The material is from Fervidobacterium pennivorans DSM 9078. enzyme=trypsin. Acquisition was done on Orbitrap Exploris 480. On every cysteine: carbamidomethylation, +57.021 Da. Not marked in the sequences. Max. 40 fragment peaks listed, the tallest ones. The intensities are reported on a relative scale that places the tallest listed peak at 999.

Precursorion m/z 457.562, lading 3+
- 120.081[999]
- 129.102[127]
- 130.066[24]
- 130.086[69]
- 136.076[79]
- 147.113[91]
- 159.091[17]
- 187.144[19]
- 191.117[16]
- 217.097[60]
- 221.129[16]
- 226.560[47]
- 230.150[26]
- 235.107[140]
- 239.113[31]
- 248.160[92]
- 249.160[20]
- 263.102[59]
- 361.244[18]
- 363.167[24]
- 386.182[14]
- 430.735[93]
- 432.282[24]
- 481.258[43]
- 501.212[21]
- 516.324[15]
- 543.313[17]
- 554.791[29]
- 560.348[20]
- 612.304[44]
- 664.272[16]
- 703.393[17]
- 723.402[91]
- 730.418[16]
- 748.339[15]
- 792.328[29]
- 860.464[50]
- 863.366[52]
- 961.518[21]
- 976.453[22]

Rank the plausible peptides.
FDFTHYQALTK
Confidence: very high, 99%
Competing matches: none close

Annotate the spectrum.
y1 = 147.113, y2 = 248.160, y3 = 361.244, y4 = 432.282, y6 = 723.402, y7 = 860.464, y7 2+ = 430.735, y8 = 961.518, y8 2+ = 481.258, y9 2+ = 554.791, y10 2+ = 612.304, b2 = 263.102, y1-H2O = 129.102, y1-NH3 = 130.086, y2-H2O = 230.150, y5-NH3 = 543.313, a2 = 235.107, int TH = 239.113, int YQA = 363.167, int FTH = 386.182, int DFTH = 501.212, imm F = 120.081, imm Y = 136.076

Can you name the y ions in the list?
y1, y2, y3, y4, y6, y7, y8, y9 and y10.